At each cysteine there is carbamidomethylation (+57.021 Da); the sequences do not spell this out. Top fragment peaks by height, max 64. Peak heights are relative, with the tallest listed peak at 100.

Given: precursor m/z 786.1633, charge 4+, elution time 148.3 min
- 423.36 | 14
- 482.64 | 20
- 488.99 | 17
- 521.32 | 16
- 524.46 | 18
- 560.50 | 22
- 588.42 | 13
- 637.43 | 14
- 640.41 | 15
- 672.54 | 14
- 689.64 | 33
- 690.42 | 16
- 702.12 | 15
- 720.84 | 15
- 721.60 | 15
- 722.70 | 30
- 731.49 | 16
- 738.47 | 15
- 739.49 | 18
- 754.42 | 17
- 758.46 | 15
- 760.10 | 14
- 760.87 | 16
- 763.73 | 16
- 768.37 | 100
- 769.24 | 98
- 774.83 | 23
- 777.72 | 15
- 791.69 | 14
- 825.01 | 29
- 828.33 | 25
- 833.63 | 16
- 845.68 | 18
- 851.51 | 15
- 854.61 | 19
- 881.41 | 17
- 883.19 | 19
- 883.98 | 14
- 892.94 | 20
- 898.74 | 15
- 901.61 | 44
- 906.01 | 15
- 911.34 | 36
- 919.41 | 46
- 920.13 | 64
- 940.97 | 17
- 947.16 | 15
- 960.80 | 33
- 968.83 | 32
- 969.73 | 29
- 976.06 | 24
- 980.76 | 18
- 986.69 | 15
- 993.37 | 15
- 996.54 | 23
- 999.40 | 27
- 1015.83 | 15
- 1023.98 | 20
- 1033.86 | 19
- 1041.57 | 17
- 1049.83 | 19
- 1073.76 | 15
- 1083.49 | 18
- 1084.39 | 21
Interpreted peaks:
* 521.32 = y4+
* 637.43 = b6+
* 738.47 = b7+
* 833.63 = b15++ or b8-H2O+
* 851.51 = b8+
* 901.61 = y8-H2O+
* 919.41 = y8+ or y17++
* 968.83 = y18++
* 1083.49 = b20++
Proposed peptide: ANPQILTLLLQVMDDGNLTDGQGNVINFK
ID confidence: very likely, 90%
Mods: none
Molecular formula: C137H225N37O45S
Mass error: +2.1 ppm
Backbone bonds with an ion: 6 of 28
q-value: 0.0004
Protein match: ATP-dependent Clp protease ATP-binding subunit ClpL (clpL, Q99R88)

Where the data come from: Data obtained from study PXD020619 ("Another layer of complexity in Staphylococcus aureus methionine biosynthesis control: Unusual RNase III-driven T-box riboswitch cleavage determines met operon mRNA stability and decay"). Derived from Staphylococcus aureus subsp. aureus str. Newman. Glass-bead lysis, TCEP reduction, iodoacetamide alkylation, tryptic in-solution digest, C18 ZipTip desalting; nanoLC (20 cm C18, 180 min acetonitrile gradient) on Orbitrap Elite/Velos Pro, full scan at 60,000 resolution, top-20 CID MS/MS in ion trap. Proteins were proteolysed with trypsin. The experiment used CID for fragmentation. Low-resolution MS/MS; allow 0.5 m/z on fragment masses.